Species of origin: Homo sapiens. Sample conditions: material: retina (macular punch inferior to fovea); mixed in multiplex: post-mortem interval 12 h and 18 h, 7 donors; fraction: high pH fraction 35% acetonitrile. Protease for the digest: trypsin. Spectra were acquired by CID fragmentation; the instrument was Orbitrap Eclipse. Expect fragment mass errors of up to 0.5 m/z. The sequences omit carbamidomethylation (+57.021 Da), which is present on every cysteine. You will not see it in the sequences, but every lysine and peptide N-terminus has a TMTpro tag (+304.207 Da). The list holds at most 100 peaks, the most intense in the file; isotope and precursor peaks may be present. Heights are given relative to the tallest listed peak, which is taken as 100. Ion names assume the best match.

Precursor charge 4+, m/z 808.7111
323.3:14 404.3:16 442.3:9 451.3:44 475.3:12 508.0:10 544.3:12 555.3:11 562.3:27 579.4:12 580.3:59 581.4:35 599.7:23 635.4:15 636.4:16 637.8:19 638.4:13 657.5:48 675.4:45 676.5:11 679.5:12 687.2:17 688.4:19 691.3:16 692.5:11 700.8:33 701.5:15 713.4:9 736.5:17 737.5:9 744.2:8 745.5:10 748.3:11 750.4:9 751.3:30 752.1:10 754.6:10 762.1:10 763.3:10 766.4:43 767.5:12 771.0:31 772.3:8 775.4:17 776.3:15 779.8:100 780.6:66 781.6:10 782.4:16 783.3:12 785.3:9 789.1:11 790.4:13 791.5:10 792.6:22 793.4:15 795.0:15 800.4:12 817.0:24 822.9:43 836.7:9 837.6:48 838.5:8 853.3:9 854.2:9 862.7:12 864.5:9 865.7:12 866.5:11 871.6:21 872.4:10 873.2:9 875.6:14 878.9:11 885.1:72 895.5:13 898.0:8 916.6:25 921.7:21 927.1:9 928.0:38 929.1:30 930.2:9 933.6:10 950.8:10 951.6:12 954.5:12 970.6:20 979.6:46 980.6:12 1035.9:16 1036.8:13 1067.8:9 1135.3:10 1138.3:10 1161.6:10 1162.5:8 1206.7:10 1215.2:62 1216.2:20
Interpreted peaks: y1 +K 451.3, y2 +E 580.3, y3 +W 766.4, y5^2 +DK 657.5, y8^2 +GTS 779.8, y12^2 979.6, y15^2 +GFL 1138.3, y17^2 +PG 1215.2, b1 +V 404.3, b2 +A 475.3, b3 +S 562.3, b4 +I 675.4, b9 1161.6, b11^2 +LT 688.4, b12^2 +N 745.5, b14^2 +IA 837.6, b16^2 +GT 916.6, b3-H2O 544.3, b4 13C 676.5, y3 13C 767.5, b9 13C 1162.5
Shortlist:
1. VASIQPGGFLTNIAGTSDKWEK: 99%
PTMs: only the fixed ones
Elemental formula: C128[13C]21H238N30[15N]6O42
Calculated mass: 3230.8121 Da
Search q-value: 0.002
Protein: 17-beta-hydroxysteroid dehydrogenase type 2 (HSD17B2, P37059)
Position in protein: 257-278
Protein's organism: Homo sapiens
Precursor neutral mass: 3230.815 Da
Stretches of unproven order: P6-G7, G8-F9, I13-A14, G15-T16, D18-K19